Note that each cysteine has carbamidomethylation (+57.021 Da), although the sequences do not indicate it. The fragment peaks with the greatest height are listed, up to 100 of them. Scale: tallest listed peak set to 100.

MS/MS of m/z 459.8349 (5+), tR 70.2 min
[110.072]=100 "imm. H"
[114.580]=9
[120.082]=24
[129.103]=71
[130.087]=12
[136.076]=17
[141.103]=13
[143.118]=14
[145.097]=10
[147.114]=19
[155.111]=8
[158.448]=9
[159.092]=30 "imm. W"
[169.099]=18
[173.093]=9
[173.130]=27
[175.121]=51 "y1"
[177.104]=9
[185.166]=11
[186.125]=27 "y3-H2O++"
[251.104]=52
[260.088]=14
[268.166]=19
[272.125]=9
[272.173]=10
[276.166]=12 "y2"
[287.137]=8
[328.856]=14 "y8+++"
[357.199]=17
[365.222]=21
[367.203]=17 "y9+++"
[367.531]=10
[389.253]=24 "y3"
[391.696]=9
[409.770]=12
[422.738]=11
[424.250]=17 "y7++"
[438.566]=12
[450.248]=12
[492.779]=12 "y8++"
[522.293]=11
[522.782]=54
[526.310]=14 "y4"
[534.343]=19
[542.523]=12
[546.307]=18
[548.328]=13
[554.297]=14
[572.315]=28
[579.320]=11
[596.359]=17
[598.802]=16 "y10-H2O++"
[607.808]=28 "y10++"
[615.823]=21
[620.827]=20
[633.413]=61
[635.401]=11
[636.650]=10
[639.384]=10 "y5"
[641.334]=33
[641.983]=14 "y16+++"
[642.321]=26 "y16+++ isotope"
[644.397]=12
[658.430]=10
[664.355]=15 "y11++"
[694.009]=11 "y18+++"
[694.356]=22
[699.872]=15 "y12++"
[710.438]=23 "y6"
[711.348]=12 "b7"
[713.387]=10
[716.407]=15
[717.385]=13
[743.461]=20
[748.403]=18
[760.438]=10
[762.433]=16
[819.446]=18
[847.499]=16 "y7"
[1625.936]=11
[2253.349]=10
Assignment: KSGVSDHWALDDHHALHLTR
Reliability: 99%
Monoisotopic mass: 2294.1305 Da
Precursor mass error: +3.3 ppm
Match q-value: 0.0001
Observed mass: 2294.138 Da
Stretches of unproven order: K1-S2, G3-V4, S5-H7

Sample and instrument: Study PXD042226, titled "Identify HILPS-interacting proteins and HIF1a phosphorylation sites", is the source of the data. The sample was sourced from Homo sapiens. Sample conditions: material: RNA pull-down eluate; treatment: bait: biotinylated sense HILPS RNA. The proteins underwent trypsin digestion. Setup: Q Exactive, HCD.